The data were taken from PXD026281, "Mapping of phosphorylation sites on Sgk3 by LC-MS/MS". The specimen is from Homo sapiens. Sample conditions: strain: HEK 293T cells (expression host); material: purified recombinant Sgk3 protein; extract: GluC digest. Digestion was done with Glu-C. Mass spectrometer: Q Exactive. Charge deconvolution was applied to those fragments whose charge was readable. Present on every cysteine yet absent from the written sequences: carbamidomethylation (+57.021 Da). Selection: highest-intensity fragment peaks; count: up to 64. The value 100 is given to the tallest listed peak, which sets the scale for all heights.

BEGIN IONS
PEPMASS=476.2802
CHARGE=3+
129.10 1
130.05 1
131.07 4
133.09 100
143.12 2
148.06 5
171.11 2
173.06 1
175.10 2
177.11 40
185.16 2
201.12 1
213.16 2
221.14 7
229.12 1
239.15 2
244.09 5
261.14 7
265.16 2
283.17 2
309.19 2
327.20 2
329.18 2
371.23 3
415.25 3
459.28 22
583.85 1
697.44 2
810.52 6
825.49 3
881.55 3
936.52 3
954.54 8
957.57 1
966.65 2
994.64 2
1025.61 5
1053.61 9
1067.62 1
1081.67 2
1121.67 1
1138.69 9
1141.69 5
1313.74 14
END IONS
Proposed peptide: IGDAIARLKEVLE
ID confidence: 0.90
Modified residues: none | Calculated mass: 1425.8191 Da | Error: -0.3 ppm | Source protein: Farnesyl pyrophosphate synthase (FDPS, P14324) | Location: 104-116 | Protein's organism: Homo sapiens | Order not fixed by the main ion series: A4-I5, A6-E10
Ion assignments: [(1313.74, "y12"), (261.14, "y2"), (148.06, "y1"), (1141.69, "y10"), (171.11, "b2"), (143.12, "a2"), (957.57, "y8"), (583.85, "b11^2+"), (130.05, "y1-H2O"), (1067.62, "b10")]